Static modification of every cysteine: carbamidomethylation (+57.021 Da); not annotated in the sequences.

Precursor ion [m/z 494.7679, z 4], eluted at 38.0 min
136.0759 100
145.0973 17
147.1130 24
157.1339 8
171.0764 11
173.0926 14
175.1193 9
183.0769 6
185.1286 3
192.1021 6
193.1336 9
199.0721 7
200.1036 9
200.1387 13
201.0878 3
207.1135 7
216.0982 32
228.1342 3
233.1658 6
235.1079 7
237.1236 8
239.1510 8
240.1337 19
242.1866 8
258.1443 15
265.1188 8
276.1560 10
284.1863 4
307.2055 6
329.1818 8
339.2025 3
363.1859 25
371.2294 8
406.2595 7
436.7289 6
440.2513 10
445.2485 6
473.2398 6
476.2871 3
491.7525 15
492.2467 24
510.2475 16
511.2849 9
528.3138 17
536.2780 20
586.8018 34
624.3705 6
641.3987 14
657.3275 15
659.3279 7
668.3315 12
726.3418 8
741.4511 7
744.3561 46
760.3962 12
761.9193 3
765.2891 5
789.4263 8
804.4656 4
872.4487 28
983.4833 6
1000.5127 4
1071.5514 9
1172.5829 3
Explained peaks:
y1+ +K: 147.1130
y2+ +E: 276.1560
y3+ +S: 363.1859
y5+ +FF: 657.3275
y6+ +S: 744.3561
y7+ +K: 872.4487
y7++: 436.7289
y8+ +Q: 1000.5127
y9+ +A: 1071.5514
y9++: 536.2780
y10+ +T: 1172.5829
y10++: 586.8018
y11++ +Y: 668.3315
y13++ +AL: 760.3962
b2+ +TN: 216.0982
b3+ +L: 329.1818
b5+ +KA: 528.3138
b6+ +L: 641.3987
b7+ +Y: 804.4656
y2-H2O+: 258.1443
y3-H2O++: 173.0926
y4-H2O+: 492.2467
y6-H2O+: 726.3418
y8-NH3+: 983.4833
y8-H2O++: 491.7525
y11-H2O++: 659.3279
b2-NH3+: 199.0721
b4-NH3+: 440.2513
b5-NH3+: 511.2849
b6-NH3+: 624.3705
internal AL-CO: 157.1339
internal AL: 185.1286
internal AQ: 200.1036
internal KA: 200.1387
internal SF-CO: 207.1135
internal NL: 228.1342
internal SF: 235.1079
internal YT-CO: 237.1236
internal LK: 242.1866
internal YT: 265.1188
internal KALY: 476.2871
Imm-Y: 136.0759
Sequences that fit:
1. TNLKALYTAQKSFFSEK (confident)
Modified residues: none | Chemical formula: C91H142N22O27 | Theoretical neutral mass: 1975.0415 Da | Precursor error: +0.5 ppm | Intensity explained: 78% | Bond coverage: 14 of 16 | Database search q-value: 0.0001 | Protein match: Type IV major pilin protein PilA (pilA, Q59589) | Residues: 50-66 | Taxon: Myxococcus xanthus | Residues whose order the peaks leave open: T1-N2

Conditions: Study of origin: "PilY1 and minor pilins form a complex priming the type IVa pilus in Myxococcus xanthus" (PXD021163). Source organism: Myxococcus xanthus DK 1622. Experimental condition: strain: DK1622 derivative. The digest was prepared with trypsin. Tandem mass spectra were obtained on Q Exactive.